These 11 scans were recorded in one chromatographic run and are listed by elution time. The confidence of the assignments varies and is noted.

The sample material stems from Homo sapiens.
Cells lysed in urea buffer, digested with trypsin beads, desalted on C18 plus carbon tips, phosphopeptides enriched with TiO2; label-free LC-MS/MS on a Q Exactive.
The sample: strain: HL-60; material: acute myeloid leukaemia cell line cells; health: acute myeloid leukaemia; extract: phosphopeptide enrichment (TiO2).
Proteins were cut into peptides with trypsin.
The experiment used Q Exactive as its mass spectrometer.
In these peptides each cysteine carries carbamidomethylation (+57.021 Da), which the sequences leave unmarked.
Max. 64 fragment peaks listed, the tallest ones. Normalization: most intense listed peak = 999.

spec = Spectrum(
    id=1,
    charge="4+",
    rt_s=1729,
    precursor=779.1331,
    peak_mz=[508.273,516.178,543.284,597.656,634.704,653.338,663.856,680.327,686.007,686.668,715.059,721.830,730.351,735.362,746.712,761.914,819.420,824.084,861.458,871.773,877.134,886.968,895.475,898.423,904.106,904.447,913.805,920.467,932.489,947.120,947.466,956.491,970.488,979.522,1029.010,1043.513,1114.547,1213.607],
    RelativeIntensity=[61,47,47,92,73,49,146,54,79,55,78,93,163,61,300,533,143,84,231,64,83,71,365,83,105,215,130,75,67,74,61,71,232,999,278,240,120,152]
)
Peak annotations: y14+++ = 508.273 | y12++ = 663.856 | y19+++ = 686.007 | y14++ = 761.914 | y7+ = 819.420 | y17-H3PO4++ = 895.475 | y8+ = 956.491 | y19-H3PO4++ = 979.522 | y9+ = 1043.513 | y10+ = 1114.547 | y11+ = 1213.607
Potential peptides: {"STAQQELDGKPAS(+79.97)PTPVIVASHTANKEEK": "60%", "STAQQELDGKPASPT(+79.97)PVIVASHTANKEEK": "30%"}

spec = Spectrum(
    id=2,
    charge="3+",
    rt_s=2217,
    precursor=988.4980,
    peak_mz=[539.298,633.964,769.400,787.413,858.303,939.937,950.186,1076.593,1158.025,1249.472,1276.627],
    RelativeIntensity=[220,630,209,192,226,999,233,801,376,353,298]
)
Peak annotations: y7-H3PO4+ = 769.400 | b10+ = 1076.593 | y23++ = 1276.627
Potential peptides: {"VSKPSQLQAHTPASQQTPPLPPYAS(+79.97)PR": "20%", "VSKPSQLQAHT(+79.97)PASQQTPPLPPYASPR": "15%", "VSKPSQLQAHTPASQQT(+79.97)PPLPPYASPR": "15%"}

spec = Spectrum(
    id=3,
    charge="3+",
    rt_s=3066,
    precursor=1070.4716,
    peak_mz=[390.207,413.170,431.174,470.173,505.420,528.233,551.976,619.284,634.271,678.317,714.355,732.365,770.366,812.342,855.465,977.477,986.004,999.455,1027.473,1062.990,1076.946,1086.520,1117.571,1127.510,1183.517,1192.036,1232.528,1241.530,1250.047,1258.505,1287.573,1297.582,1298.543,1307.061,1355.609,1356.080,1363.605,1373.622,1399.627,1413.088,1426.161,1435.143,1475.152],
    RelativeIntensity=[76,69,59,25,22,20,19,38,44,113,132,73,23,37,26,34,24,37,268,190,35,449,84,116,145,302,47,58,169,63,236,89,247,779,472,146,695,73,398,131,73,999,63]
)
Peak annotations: no assignments
Potential peptides: no confident match

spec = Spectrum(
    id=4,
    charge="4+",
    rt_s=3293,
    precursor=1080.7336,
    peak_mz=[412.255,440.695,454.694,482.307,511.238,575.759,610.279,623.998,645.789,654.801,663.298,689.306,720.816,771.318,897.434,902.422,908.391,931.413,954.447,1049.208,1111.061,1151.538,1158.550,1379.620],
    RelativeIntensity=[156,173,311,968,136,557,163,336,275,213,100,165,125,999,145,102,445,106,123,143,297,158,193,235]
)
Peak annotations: b8++ = 454.694 | b9++ = 511.238 | b10++ = 575.759 | b11-H2O++ = 610.279 | b12-H2O++ = 645.789 | b12++ = 654.801 | b7+ = 771.318 | b8+ = 908.391
Potential peptides: {"DREGPTDHLESACPLNLPLQNNHTAADM(+15.99)YLS(+79.97)PVRS(+79.97)PK": "30%", "DREGPTDHLES(+79.97)ACPLNLPLQNNHTAADM(+15.99)YLSPVRS(+79.97)PK": "10%"}

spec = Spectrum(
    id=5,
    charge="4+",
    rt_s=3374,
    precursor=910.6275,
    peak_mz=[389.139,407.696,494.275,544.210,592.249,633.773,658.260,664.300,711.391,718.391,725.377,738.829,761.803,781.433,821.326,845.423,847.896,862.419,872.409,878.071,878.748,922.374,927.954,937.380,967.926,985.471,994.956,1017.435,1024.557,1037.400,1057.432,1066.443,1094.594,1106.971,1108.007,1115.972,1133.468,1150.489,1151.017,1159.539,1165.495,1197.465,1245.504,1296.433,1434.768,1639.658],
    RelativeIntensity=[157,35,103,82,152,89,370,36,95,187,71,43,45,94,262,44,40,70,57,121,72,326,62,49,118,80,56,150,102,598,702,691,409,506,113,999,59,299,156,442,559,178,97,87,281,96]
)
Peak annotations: no assignments
Potential peptides: unassigned

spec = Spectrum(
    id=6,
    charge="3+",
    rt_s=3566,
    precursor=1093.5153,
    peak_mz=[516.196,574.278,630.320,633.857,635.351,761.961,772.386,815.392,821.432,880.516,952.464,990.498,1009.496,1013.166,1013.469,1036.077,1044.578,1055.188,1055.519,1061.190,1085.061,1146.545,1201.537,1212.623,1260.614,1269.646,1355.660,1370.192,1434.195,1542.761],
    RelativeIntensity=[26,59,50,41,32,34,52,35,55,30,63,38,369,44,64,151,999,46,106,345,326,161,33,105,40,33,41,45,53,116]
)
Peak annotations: y10++ = 630.320 | y5+ = 635.351 | y6+ = 821.432 | y7+ = 952.464 | y8+ = 1009.496 | y9+ = 1146.545 | b13+ = 1355.660 | y13+ = 1542.761
Potential peptides: {"SGSTESLNPRPQTTIS(+79.97)PADLHGMWYPTVR": "25%", "SGSTESLNPRPQTT(+79.97)ISPADLHGMWYPTVR": "15%", "S(+79.97)GSTESLNPRPQTTISPADLHGMWYPTVR": "15%", "SGSTES(+79.97)LNPRPQTTISPADLHGMWYPTVR": "10%"}

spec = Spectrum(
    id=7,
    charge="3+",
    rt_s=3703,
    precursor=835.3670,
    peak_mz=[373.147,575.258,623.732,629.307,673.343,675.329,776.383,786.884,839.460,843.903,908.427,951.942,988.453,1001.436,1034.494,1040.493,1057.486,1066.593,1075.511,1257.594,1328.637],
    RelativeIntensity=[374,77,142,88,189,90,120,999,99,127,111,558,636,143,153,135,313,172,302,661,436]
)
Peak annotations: b4-H2O+ = 373.147 | y11-H3PO4++ = 629.307 | y6+ = 776.383 | y14-H3PO4++ = 786.884 | y15-H3PO4++ = 843.903 | y16-H3PO4++ = 908.427 | y17-H3PO4++ = 951.942 | y8+ = 988.453 | y18++ = 1057.486 | y11-H3PO4+ = 1257.594 | y12-H3PO4+ = 1328.637
Potential peptides: {"EGFGLSENPFASLS(+79.97)PDEQKDEK": "85%", "EGFGLSENPFAS(+79.97)LSPDEQKDEK": "5%"}
Chemical formula: C105H159N26O43P

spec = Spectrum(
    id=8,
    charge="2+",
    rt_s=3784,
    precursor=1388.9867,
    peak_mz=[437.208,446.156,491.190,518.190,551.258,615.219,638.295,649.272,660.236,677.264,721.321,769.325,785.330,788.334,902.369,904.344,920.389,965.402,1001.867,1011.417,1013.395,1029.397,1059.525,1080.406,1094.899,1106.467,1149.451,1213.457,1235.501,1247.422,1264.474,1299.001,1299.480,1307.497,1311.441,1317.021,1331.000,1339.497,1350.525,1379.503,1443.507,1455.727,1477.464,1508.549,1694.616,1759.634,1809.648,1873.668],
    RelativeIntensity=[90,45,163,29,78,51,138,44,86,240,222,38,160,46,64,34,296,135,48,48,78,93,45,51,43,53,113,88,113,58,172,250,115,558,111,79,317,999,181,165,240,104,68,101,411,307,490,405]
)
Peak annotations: no assignments
Potential peptides: not identified

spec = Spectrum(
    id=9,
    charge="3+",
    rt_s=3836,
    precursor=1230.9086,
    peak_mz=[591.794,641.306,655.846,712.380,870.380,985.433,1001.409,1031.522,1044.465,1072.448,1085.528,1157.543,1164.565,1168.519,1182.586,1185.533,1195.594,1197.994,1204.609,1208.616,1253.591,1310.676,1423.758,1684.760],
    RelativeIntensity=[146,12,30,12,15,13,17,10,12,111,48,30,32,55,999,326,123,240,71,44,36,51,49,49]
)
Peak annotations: y12++ = 591.794 | b5+ = 641.306 | y13++ = 655.846 | y14++ = 712.380 | b7+ = 870.380 | b8+ = 1001.409 | b9+ = 1072.448 | y11+ = 1085.528 | a10+ = 1157.543 | y12-H2O+ = 1164.565 | b10-NH3+ = 1168.519 | y12+ = 1182.586 | b10+ = 1185.533 | y24-H3PO4++ = 1204.609 | y24++ = 1253.591 | y13+ = 1310.676 | y14+ = 1423.758 | b15+ = 1684.760
Potential peptides: {"HNLFEDNMALPSESVSS(+79.97)LTDLKPPTGSNQASPAR": "40%", "HNLFEDNMALPSESVS(+79.97)SLTDLKPPTGSNQASPAR": "25%", "HNLFEDNMALPSESVSSLT(+79.97)DLKPPTGSNQASPAR": "10%", "HNLFEDNMALPSES(+79.97)VSSLTDLKPPTGSNQASPAR": "5%"}

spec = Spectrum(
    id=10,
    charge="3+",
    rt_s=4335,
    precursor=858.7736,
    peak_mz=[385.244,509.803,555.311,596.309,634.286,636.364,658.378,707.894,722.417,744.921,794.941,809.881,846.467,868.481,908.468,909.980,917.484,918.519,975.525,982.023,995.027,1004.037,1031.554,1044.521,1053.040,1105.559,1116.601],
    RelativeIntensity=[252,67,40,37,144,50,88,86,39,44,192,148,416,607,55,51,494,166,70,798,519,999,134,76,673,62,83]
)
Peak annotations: no assignments
Potential peptides: unknown

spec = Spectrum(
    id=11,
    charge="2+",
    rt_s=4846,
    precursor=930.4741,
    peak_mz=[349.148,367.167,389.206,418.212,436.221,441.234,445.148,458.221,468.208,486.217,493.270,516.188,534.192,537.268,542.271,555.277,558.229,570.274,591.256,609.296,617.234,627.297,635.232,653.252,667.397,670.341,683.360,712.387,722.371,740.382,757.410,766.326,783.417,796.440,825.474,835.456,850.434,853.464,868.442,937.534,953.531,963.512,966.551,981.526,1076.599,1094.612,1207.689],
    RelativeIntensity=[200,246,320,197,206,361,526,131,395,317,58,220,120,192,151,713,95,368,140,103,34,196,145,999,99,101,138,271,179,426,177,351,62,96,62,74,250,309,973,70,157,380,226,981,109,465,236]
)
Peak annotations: no assignments
Potential peptides: not identified